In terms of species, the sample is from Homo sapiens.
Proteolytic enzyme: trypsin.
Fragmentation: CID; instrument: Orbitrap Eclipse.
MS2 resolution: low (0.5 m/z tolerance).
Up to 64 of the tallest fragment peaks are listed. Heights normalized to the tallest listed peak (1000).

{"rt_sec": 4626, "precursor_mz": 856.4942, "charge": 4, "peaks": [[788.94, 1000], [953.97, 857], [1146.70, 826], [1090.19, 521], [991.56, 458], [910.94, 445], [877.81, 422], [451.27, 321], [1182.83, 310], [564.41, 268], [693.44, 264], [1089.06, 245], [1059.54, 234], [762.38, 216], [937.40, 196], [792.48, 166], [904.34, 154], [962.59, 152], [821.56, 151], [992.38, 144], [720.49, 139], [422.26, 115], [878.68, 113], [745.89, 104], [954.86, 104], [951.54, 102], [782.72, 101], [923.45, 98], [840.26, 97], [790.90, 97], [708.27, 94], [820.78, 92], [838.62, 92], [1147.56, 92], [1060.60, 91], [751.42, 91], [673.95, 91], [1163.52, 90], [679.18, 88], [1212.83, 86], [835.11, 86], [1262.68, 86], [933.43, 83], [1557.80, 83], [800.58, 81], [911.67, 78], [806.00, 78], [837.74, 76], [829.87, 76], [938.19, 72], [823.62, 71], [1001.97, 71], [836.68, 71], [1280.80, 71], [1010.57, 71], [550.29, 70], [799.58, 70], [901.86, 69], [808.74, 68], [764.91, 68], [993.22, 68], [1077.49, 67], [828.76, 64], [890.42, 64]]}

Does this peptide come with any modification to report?
Yes, this peptide has a TMTpro tag on the N-terminus, a TMTpro tag on K12 and a TMTpro tag on K23.

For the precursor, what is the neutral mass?
In daltons, 3421.948, from (m/z − 1.00728) × 4.

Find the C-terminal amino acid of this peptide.
It is lysine (K).

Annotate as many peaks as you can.
b16+++ 788.94
b21+++ 953.97
b22+++ 991.56
b20+++ 910.94
b19+++ 877.81
y1 451.27
b16++ 1182.83
y2 564.41
y3 693.44
y7 1059.54
y4 792.48
y6 962.59
b11++ 720.49
b5++ 422.26
b15+++ 745.89
b14+++ 708.27
y7 isotope 1060.60
b13+++ 679.18
y16++ 1212.83
y17++ 1262.68
b18++ 1280.80
y16+++ 808.74

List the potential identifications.
(tmtpro)-LGRPDGVPMPDK(tmtpro)YSLEPVAVELK(tmtpro)
Estimated probability: 99%

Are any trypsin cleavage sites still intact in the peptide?
Cleavage did not occur after K12; the total is 1.